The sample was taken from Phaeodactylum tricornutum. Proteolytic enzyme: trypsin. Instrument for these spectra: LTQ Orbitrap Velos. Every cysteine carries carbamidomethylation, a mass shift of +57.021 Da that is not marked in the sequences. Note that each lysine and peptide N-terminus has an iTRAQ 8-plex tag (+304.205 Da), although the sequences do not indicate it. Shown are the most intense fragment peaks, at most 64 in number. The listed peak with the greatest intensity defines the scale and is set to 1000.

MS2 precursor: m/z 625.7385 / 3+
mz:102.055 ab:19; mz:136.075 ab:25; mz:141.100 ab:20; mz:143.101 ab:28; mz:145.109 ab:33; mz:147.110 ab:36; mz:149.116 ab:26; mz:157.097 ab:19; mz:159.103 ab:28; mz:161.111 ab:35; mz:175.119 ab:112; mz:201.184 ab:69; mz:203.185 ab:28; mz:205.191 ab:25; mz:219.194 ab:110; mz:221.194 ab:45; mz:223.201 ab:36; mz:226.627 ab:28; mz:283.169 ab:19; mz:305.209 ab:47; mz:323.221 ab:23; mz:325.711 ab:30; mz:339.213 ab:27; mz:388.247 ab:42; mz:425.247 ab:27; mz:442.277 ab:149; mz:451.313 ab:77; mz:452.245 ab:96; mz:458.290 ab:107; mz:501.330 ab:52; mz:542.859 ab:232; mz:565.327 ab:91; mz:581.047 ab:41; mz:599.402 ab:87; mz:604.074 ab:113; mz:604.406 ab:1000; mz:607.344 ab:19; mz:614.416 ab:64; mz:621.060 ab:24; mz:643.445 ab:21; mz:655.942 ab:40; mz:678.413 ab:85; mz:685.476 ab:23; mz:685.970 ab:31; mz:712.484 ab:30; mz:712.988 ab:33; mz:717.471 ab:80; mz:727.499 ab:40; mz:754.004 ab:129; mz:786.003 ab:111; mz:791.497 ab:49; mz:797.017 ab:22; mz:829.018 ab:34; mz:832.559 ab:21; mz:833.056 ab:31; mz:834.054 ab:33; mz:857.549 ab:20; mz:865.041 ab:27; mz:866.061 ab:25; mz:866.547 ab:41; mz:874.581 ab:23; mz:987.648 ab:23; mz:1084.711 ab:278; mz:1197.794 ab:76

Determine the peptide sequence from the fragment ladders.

The precursor sits at m/z 625.7385 with charge 3+, so the neutral mass is 1874.194 Da.

Reading the y ions from the C-terminus, with water plus a proton (19.018) as the start:
y1 175.119: +156.101 = R
y? 442.277: +267.158 = an unread stretch
y? 874.581: +432.304 = K(+304.21)
y? 987.648: +113.067 = L/I
y? 1084.711: +97.063 = P
y? 1197.794: +113.083 = L/I
The gap from the last y ion to the whole peptide (MH+) is 677.41, which corresponds to an unread stretch

Start at 1.007 (a proton) and follow the b series from the N-terminus:
b1 452.245: +451.238 = M(+15.99) with the terminal +304.21
b2 565.327: +113.082 = L/I
b3 678.413: +113.086 = L/I
b4 791.497: +113.084 = L/I

So far the sequence reads M(+15.99)LLLPLK{267.158}R, with masses in place of the unread parts. Mass does not tell L from I, so L stands for either.

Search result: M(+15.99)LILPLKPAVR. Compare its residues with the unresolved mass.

267.158 Da is PAV, whose residues add up to 267.158.
Whole peptide: calculated 1874.200 Da, measured 1874.194.

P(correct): 0.99
Peak assignments:
175.119,y1 +R
442.277,y4 +PAV
874.581,y5 +K
987.648,y6 +L
1084.711,y7 +P
542.859,y7^2
1197.794,y8 +L
599.402,y8^2
655.942,y9^2 +I
712.484,y10^2 +L
452.245,b1 +M(+15.99)
565.327,b2 +L
678.413,b3 +I
791.497,b4 +L
717.471,b7^2 +PLK
425.247,y4-NH3
857.549,y5-NH3
501.330,b2-CH4SO
614.416,b3-CH4SO
727.499,b4-CH4SO
604.406,precursor-CH4SO^3
643.445,PLK internal
305.209,whole tag
712.988,y10^2 iso1